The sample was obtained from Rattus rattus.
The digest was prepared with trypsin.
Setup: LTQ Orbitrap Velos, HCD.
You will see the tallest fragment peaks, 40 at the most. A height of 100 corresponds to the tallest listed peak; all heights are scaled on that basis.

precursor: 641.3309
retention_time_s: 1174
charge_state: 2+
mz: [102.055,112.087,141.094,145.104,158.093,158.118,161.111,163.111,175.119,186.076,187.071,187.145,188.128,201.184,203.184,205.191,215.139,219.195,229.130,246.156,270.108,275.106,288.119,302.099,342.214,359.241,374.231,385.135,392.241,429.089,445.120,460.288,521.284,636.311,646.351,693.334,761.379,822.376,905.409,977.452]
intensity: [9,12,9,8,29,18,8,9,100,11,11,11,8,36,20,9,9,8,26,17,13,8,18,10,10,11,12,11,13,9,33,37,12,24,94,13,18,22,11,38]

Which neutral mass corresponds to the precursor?
1280.647 Da; that is (m/z − 1.00728) times 2.

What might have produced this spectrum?
1. (+304.21)-SEDGETLAR (99%)

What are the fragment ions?
175.12 y1 | 646.35 y6 | 460.29 y4 | 158.09 y1-NH3 | 229.13 y2-NH3 | 636.31 b3 | 822.38 b5 | 288.12 int. GET | 761.38 y7 | 246.16 y2 | 392.24 b1 | 693.33 b4 | 270.11 int. GET-H2O | 521.28 b2 | 112.09 immonium R-NH3 | 905.41 b6-H2O | 359.24 y3 | 187.15 int. TL-CO | 187.07 int. GE | 302.10 int. EDG | 342.21 y3-NH3 | 215.14 int. TL | 102.06 immonium E

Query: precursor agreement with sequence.
Computed m/z 641.3330, giving -3.3 ppm error.

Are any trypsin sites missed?
It has none.